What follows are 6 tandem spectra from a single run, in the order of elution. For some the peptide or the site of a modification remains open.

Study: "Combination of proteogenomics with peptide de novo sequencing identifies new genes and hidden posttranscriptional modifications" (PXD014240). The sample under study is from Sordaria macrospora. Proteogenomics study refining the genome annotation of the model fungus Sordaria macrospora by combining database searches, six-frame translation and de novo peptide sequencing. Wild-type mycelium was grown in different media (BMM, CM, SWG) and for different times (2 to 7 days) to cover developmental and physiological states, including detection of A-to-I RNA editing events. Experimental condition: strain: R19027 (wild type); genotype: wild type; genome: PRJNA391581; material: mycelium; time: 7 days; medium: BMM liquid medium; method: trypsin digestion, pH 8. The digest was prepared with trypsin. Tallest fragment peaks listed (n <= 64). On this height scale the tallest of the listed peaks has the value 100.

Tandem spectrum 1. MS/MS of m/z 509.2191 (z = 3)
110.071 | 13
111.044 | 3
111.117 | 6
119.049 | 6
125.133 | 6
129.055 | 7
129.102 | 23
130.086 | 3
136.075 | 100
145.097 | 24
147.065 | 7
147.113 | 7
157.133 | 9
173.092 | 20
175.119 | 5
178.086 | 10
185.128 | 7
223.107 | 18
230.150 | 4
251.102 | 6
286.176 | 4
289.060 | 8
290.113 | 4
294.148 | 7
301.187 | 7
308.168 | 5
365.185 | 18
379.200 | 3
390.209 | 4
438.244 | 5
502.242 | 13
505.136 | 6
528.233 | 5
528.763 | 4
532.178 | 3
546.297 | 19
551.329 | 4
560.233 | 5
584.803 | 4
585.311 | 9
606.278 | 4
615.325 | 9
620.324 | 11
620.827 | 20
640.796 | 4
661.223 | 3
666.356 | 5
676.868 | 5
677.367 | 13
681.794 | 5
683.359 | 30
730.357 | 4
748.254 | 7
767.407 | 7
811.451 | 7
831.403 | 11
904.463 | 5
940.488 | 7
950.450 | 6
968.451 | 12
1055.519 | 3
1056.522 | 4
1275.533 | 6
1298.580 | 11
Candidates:
1) YSGVC[Trioxidation]HTDLHAM[Oxidation]K (0.90)
Molecular formula: C62H96N18O23S2 | Backbone bonds with an ion: 11 of 12 | Observed mass: 1524.635 Da
Identified fragments:
110.071 | 13 = Imm-H
111.044 | 3 = ?
111.117 | 6 = ?
119.049 | 6 = ?
125.133 | 6 = ?
129.055 | 7 = ?
129.102 | 23 = y1-H2O
130.086 | 3 = y1-NH3
136.075 | 100 = Imm-Y
145.097 | 24 = ?
147.065 | 7 = ?
147.113 | 7 = y1
157.133 | 9 = ?
173.092 | 20 = ?
175.119 | 5 = ?
178.086 | 10 = ?
185.128 | 7 = ?
223.107 | 18 = a2
230.150 | 4 = y2-CH4SO
251.102 | 6 = b2
286.176 | 4 = ?
289.060 | 8 = int C[Trioxidation]H
290.113 | 4 = b3-H2O
294.148 | 7 = y2
301.187 | 7 = y3-CH4SO
308.168 | 5 = y5++
365.185 | 18 = y3
379.200 | 3 = ?
390.209 | 4 = ?
438.244 | 5 = y4-CH4SO
502.242 | 13 = y4
505.136 | 6 = int C[Trioxidation]HTD
528.233 | 5 = y9-CH4SO++
528.763 | 4 = ?
532.178 | 3 = ?
546.297 | 19 = ?
551.329 | 4 = y5-CH4SO
560.233 | 5 = y9++
584.803 | 4 = ?
585.311 | 9 = ?
606.278 | 4 = ?
615.325 | 9 = y5
620.324 | 11 = ?
620.827 | 20 = ?
640.796 | 4 = ?
661.223 | 3 = ?
666.356 | 5 = y6-CH4SO
676.868 | 5 = ?
677.367 | 13 = ?
681.794 | 5 = y12++
683.359 | 30 = ?
730.357 | 4 = y6
748.254 | 7 = ?
767.407 | 7 = y7-CH4SO
811.451 | 7 = ?
831.403 | 11 = y7
904.463 | 5 = y8-CH4SO
940.488 | 7 = ?
950.450 | 6 = y8-H2O
968.451 | 12 = y8
1055.519 | 3 = ?
1056.522 | 4 = ?
1275.533 | 6 = y11
1298.580 | 11 = y12-CH4SO

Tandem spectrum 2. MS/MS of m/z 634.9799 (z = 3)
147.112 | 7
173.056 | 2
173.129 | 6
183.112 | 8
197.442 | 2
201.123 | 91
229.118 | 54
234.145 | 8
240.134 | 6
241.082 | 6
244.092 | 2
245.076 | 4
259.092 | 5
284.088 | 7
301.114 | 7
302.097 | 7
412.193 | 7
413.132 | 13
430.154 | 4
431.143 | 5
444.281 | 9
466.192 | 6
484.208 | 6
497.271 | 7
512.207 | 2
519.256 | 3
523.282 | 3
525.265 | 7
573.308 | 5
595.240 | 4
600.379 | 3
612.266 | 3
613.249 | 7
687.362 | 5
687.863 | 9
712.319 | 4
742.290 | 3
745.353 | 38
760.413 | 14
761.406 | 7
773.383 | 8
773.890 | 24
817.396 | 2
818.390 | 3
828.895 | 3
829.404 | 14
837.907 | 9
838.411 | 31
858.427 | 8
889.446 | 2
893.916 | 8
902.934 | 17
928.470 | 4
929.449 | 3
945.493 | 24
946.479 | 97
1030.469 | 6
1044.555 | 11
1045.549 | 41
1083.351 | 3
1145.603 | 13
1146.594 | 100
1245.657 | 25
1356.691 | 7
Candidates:
1) VEEGDQVTVGQ[Deamidated]C[Carbamidomethyl]RPLSK (0.99)
Molecular formula: C78H131N23O30S | Backbone bonds with an ion: 13 of 16 | Observed mass: 1901.918 Da
Identified fragments:
147.112 | 7 = y1
173.056 | 2 = int GD
173.129 | 6 = ?
183.112 | 8 = ?
197.442 | 2 = ?
201.123 | 91 = a2
229.118 | 54 = b2
234.145 | 8 = y2
240.134 | 6 = ?
241.082 | 6 = int EE-H2O
244.092 | 2 = int DQ
245.076 | 4 = ?
259.092 | 5 = int EE
284.088 | 7 = int EGD-H2O
301.114 | 7 = int GDQ
302.097 | 7 = int EGD
412.193 | 7 = ?
413.132 | 13 = ?
430.154 | 4 = int EGDQ
431.143 | 5 = int EEGD
444.281 | 9 = y4
466.192 | 6 = ?
484.208 | 6 = ?
497.271 | 7 = ?
512.207 | 2 = b5-H2O
519.256 | 3 = ?
523.282 | 3 = y9++
525.265 | 7 = ?
573.308 | 5 = ?
595.240 | 4 = ?
600.379 | 3 = y5
612.266 | 3 = ?
613.249 | 7 = ?
687.362 | 5 = y12++
687.863 | 9 = ?
712.319 | 4 = ?
742.290 | 3 = ?
745.353 | 38 = ?
760.413 | 14 = y6
761.406 | 7 = ?
773.383 | 8 = y14++
773.890 | 24 = ?
817.396 | 2 = ?
818.390 | 3 = ?
828.895 | 3 = y15-H2O++
829.404 | 14 = y15-NH3++
837.907 | 9 = y15++
838.411 | 31 = ?
858.427 | 8 = ?
889.446 | 2 = y7
893.916 | 8 = y16-NH3++
902.934 | 17 = ?
928.470 | 4 = y8-H2O
929.449 | 3 = y8-NH3
945.493 | 24 = ?
946.479 | 97 = y8
1030.469 | 6 = ?
1044.555 | 11 = ?
1045.549 | 41 = y9
1083.351 | 3 = ?
1145.603 | 13 = ?
1146.594 | 100 = y10
1245.657 | 25 = y11
1356.691 | 7 = y12-NH3

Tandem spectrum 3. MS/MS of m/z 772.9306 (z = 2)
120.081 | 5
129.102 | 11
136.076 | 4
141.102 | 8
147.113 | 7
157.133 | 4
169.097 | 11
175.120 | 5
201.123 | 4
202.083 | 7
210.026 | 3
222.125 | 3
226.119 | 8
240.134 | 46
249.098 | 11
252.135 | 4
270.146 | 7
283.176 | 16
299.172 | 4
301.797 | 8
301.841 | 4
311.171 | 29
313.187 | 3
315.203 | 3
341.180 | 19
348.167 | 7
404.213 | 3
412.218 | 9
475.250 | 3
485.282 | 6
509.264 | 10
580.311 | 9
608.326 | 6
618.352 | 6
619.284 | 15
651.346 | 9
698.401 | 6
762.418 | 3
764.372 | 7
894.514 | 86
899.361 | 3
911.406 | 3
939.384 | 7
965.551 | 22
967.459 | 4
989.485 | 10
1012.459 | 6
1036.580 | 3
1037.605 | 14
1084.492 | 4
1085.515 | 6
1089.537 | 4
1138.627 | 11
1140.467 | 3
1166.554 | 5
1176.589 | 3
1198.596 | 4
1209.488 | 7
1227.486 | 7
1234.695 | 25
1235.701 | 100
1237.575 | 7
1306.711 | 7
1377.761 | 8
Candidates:
1) APAAPTAAPVAAAPAAAR (0.99)
Molecular formula: C68H113N21O20 | Backbone bonds with an ion: 9 of 17 | Observed mass: 1543.847 Da
Identified fragments:
120.081 | 5 = ?
129.102 | 11 = ?
136.076 | 4 = ?
141.102 | 8 = a2
147.113 | 7 = ?
157.133 | 4 = ?
169.097 | 11 = b2
175.120 | 5 = y1
201.123 | 4 = ?
202.083 | 7 = ?
210.026 | 3 = ?
222.125 | 3 = b3-H2O
226.119 | 8 = ?
240.134 | 46 = b3
249.098 | 11 = ?
252.135 | 4 = int APT-H2O
270.146 | 7 = int APT
283.176 | 16 = a4
299.172 | 4 = ?
301.797 | 8 = ?
301.841 | 4 = ?
311.171 | 29 = b4
313.187 | 3 = int VAAA
315.203 | 3 = ?
341.180 | 19 = int AAPT
348.167 | 7 = ?
404.213 | 3 = ?
412.218 | 9 = ?
475.250 | 3 = ?
485.282 | 6 = y5
509.264 | 10 = ?
580.311 | 9 = b7
608.326 | 6 = ?
618.352 | 6 = ?
619.284 | 15 = ?
651.346 | 9 = b8
698.401 | 6 = y8
762.418 | 3 = ?
764.372 | 7 = ?
894.514 | 86 = y10
899.361 | 3 = ?
911.406 | 3 = ?
939.384 | 7 = ?
965.551 | 22 = y11
967.459 | 4 = ?
989.485 | 10 = ?
1012.459 | 6 = ?
1036.580 | 3 = y12
1037.605 | 14 = ?
1084.492 | 4 = ?
1085.515 | 6 = ?
1089.537 | 4 = ?
1138.627 | 11 = ?
1140.467 | 3 = ?
1166.554 | 5 = ?
1176.589 | 3 = ?
1198.596 | 4 = ?
1209.488 | 7 = ?
1227.486 | 7 = ?
1234.695 | 25 = y14
1235.701 | 100 = ?
1237.575 | 7 = ?
1306.711 | 7 = ?
1377.761 | 8 = ?

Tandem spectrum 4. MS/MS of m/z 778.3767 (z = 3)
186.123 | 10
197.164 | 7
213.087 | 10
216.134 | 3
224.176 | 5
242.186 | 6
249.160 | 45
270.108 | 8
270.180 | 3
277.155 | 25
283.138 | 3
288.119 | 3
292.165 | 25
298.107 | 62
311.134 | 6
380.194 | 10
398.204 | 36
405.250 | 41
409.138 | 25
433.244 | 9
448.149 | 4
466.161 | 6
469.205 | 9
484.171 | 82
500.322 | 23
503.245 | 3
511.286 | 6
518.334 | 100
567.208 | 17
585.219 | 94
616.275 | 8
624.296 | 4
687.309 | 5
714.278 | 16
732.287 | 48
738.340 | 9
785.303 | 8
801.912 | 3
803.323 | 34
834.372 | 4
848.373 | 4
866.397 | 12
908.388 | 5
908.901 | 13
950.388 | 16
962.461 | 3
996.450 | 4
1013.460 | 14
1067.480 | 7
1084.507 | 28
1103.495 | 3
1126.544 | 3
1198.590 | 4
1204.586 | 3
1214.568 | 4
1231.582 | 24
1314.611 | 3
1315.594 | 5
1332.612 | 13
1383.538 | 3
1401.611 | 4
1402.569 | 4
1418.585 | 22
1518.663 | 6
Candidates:
1) IYKIPDGKPENQFAFTGEC[Trioxidation]K (0.80)
2) something unlisted (0.20)
Observed mass: 2332.108 Da
Identified fragments:
186.123 | 10 = int GK
197.164 | 7 = ?
213.087 | 10 = int PD
216.134 | 3 = ?
224.176 | 5 = ?
242.186 | 6 = int KI
249.160 | 45 = a2
270.108 | 8 = int PDG
270.180 | 3 = ?
277.155 | 25 = b2
283.138 | 3 = ?
288.119 | 3 = int TGE
292.165 | 25 = int YK
298.107 | 62 = y2
311.134 | 6 = ?
380.194 | 10 = ?
398.204 | 36 = int PDGK
405.250 | 41 = b3
409.138 | 25 = y3-H2O
433.244 | 9 = ?
448.149 | 4 = ?
466.161 | 6 = y4-H2O
469.205 | 9 = int PENQ
484.171 | 82 = y4
500.322 | 23 = b4-H2O
503.245 | 3 = ?
511.286 | 6 = ?
518.334 | 100 = b4
567.208 | 17 = y5-H2O
585.219 | 94 = y5
616.275 | 8 = int PENQF
624.296 | 4 = int PDGKPE
687.309 | 5 = int PENQFA
714.278 | 16 = y6-H2O
732.287 | 48 = y6
738.340 | 9 = ?
785.303 | 8 = ?
801.912 | 3 = ?
803.323 | 34 = y7
834.372 | 4 = ?
848.373 | 4 = ?
866.397 | 12 = ?
908.388 | 5 = y16++
908.901 | 13 = ?
950.388 | 16 = y8
962.461 | 3 = ?
996.450 | 4 = ?
1013.460 | 14 = ?
1067.480 | 7 = ?
1084.507 | 28 = ?
1103.495 | 3 = ?
1126.544 | 3 = ?
1198.590 | 4 = ?
1204.586 | 3 = ?
1214.568 | 4 = ?
1231.582 | 24 = ?
1314.611 | 3 = ?
1315.594 | 5 = ?
1332.612 | 13 = ?
1383.538 | 3 = ?
1401.611 | 4 = ?
1402.569 | 4 = ?
1418.585 | 22 = y12
1518.663 | 6 = ?

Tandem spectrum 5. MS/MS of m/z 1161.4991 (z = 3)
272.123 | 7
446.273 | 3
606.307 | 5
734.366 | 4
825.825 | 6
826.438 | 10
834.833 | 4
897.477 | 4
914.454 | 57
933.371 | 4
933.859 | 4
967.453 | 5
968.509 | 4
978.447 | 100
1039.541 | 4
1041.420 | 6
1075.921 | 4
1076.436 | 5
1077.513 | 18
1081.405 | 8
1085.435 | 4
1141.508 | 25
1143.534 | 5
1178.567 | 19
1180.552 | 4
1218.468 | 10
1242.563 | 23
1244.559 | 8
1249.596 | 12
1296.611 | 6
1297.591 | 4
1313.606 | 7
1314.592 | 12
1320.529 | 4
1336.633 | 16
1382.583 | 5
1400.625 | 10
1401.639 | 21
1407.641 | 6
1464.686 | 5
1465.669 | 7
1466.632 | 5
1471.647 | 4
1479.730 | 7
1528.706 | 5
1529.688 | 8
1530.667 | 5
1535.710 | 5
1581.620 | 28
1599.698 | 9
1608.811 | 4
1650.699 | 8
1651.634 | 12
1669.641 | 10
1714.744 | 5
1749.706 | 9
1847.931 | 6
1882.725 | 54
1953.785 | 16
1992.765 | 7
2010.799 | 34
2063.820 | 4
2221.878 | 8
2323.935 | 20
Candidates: no confident match
Observed mass: 3481.475 Da

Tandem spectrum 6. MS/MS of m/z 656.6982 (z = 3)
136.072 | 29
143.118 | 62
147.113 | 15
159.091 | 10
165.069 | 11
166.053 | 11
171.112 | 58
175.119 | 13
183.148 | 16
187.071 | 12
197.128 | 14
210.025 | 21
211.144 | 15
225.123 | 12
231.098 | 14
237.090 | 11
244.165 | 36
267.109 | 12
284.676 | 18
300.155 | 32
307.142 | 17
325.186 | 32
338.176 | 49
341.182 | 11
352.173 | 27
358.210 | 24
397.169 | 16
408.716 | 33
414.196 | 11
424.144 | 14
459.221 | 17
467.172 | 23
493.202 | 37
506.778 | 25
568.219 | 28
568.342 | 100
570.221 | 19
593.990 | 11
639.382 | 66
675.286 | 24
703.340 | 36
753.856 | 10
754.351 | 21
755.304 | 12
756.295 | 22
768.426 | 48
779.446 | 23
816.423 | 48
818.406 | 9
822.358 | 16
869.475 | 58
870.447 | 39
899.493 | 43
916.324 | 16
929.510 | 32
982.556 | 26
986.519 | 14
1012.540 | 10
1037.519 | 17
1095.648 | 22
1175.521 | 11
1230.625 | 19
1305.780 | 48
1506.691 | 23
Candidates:
1) VAPE[Methyl]EHPVLLTEAPINPK (0.60)
2) VAPEE[Methyl]HPVLLTEAPINPK (0.20)
3) something unlisted (0.20)
The doubt is over which residue is modified.
Observed mass: 1967.073 Da
Identified fragments for the first candidate:
136.072 | 29 = ?
143.118 | 62 = a2
147.113 | 15 = y1
159.091 | 10 = ?
165.069 | 11 = ?
166.053 | 11 = ?
171.112 | 58 = b2
175.119 | 13 = ?
183.148 | 16 = ?
187.071 | 12 = ?
197.128 | 14 = ?
210.025 | 21 = ?
211.144 | 15 = ?
225.123 | 12 = ?
231.098 | 14 = ?
237.090 | 11 = ?
244.165 | 36 = y2
267.109 | 12 = ?
284.676 | 18 = y5++
300.155 | 32 = ?
307.142 | 17 = ?
325.186 | 32 = int PIN
338.176 | 49 = ?
341.182 | 11 = y3-NH3
352.173 | 27 = ?
358.210 | 24 = y3
397.169 | 16 = ?
408.716 | 33 = ?
414.196 | 11 = ?
424.144 | 14 = ?
459.221 | 17 = ?
467.172 | 23 = ?
493.202 | 37 = ?
506.778 | 25 = ?
568.219 | 28 = ?
568.342 | 100 = y5
570.221 | 19 = ?
593.990 | 11 = ?
639.382 | 66 = y6
675.286 | 24 = ?
703.340 | 36 = int PE[Methyl]EHPV
753.856 | 10 = ?
754.351 | 21 = ?
755.304 | 12 = ?
756.295 | 22 = ?
768.426 | 48 = y7
779.446 | 23 = y14++
816.423 | 48 = ?
818.406 | 9 = ?
822.358 | 16 = ?
869.475 | 58 = y8
870.447 | 39 = ?
899.493 | 43 = y16++
916.324 | 16 = ?
929.510 | 32 = ?
982.556 | 26 = y9
986.519 | 14 = b9
1012.540 | 10 = ?
1037.519 | 17 = ?
1095.648 | 22 = y10
1175.521 | 11 = ?
1230.625 | 19 = ?
1305.780 | 48 = ?
1506.691 | 23 = ?